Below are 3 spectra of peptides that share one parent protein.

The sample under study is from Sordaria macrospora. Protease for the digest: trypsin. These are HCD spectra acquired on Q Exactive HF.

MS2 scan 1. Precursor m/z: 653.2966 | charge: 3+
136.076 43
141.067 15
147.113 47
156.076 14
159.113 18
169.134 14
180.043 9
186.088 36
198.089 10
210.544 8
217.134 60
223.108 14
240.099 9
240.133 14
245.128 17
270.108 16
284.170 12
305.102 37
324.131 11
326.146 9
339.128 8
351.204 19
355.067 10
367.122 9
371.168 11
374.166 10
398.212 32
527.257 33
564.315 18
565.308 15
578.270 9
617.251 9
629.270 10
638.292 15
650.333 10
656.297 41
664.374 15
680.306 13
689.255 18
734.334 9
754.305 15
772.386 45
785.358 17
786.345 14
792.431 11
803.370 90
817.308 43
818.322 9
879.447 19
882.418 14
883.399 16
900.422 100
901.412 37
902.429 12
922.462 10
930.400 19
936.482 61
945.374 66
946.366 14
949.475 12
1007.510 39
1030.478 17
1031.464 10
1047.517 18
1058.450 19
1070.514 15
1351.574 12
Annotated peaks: y_1 = 147.11 | y_2 = 284.17 | y_3 = 398.21 | y_4 = 527.26 | y_5 = 656.30 | y_6 = 803.37 | y_7 = 900.42 | y_9 = 1070.51 | b_8 = 817.31 | b_10 = 945.37 | b_11 = 1058.45 | y_5-H2O = 638.29 | y_6-H2O = 785.36 | y_6-NH3 = 786.35 | y_7-H2O = 882.42 | y_7-NH3 = 883.40 | b_3-H2O = 198.09 | internal-PF-CO = 217.13 | internal-PF = 245.13 | internal-DHA = 324.13 | internal-PFEEN = 617.25 | Y immonium = 136.08
First choice: GASYDDHAAGLPFEENHK - very strong, 99%
Further peaks fit a co-eluting peptide: GGANAGSQVVDGFK, charge 2, m/z 653.82; its peaks: b_3 = 186.09 | y_3 = 351.20 | b_5 = 371.17 | y_10 = 1007.51

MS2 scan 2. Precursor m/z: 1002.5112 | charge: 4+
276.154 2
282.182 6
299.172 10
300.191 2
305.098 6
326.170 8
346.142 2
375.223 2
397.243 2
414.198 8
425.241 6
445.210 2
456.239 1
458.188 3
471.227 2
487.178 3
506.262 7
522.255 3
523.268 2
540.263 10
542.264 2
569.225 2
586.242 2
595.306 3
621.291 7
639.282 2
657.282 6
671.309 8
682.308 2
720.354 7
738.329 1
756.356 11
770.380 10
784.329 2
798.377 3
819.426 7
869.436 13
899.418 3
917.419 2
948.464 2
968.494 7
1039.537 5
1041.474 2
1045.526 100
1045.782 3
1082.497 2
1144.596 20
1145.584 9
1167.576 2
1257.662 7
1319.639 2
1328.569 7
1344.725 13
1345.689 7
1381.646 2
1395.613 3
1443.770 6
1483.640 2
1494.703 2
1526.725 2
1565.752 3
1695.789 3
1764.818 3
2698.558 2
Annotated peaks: y_2 = 276.15 | y_3 = 375.22 | y_4 = 506.26 | y_5 = 621.29 | y_6 = 720.35 | y_7 = 819.43 | y_8 = 948.46 | y_9 = 1045.53 | y_9²⁺ = 523.27 | y_10 = 1144.60 | y_11 = 1257.66 | y_12 = 1344.73 | y_13 = 1443.77 | b_3 = 299.17 | b_4 = 414.20 | b_5 = 471.23 | b_6 = 542.26 | b_7 = 657.28 | b_8 = 756.36 | b_9 = 869.44 | b_10 = 968.49 | b_11 = 1039.54 | b_7-H2O = 639.28 | b_8-H2O = 738.33 | internal-IVS-H2O = 282.18 | internal-IVS = 300.19 | internal-VPE = 326.17 | internal-VDM = 346.14 | internal-SLVP = 397.24 | internal-VPEV = 425.24 | internal-VVDM = 445.21 | internal-PEVVD = 540.26 | internal-PEVVDM = 671.31
First choice: AVQDGADVIVAQGIDAGGHQFAEGSGIVSLVPEVVDMVEK - very strong, 99%

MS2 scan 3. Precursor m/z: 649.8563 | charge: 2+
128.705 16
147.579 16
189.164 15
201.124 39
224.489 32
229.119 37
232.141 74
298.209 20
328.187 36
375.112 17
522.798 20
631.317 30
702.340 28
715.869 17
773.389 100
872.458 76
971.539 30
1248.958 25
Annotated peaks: y_2 = 232.14 | y_7 = 631.32 | y_9 = 773.39 | y_10 = 872.46 | b_2 = 229.12 | b_3 = 328.19 | a_2 = 201.12
First choice: EVVVVAAGGVADGR - very strong, 99%

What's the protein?
Nitronate monooxygenase domain-containing protein (SMACR_06122, A0A8S8ZWE9).

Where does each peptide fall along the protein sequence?
AVQDGADVIVAQGIDAGGHQFAEGSGIVSLVPEVVDMVEK (178-217), EVVVVAAGGVADGR (225-238), GASYDDHAAGLPFEENHK (309-326).

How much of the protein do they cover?
72 out of 380 residues (19%).